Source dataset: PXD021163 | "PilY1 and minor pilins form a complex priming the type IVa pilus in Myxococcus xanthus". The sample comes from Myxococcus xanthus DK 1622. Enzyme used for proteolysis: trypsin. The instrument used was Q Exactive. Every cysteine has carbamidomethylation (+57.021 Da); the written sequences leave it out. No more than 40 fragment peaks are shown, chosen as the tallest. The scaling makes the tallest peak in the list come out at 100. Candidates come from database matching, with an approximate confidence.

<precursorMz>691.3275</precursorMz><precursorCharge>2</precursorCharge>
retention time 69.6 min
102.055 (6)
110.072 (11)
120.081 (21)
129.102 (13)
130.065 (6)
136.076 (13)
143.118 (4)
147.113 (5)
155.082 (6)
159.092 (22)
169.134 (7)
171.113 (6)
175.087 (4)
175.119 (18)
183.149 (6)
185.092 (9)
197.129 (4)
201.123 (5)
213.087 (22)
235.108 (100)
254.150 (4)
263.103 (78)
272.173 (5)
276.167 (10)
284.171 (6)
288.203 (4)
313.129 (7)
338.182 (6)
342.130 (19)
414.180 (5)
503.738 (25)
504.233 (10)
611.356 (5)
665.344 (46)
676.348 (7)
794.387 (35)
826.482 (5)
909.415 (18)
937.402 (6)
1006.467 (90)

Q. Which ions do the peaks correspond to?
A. 175.119 [y1 +R]; 338.182 [y2 +Y]; 665.344 [y5 +PMV]; 794.387 [y6 +E]; 909.415 [y7 +D]; 1006.467 [y8 +P]; 503.738 [y8^2+]; 263.103 [b2 +DF]; 235.108 [a2]; 185.092 [int(PD-CO)]; 213.087 [int(PD)]; 342.130 [int(PDE)]; 102.055 [immonium E]; 120.081 [immonium F]; 136.076 [immonium Y]

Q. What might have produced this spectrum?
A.
1. DFLPDEPMVYR	firm

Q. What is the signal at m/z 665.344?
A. m/z 665.344 corresponds to y5, i.e. the last 5 residues (PMVYR), charge 1+.

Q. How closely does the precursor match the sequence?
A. The calculated m/z comes out at 691.3265, for an error of +1.5 ppm.

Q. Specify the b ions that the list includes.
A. b2.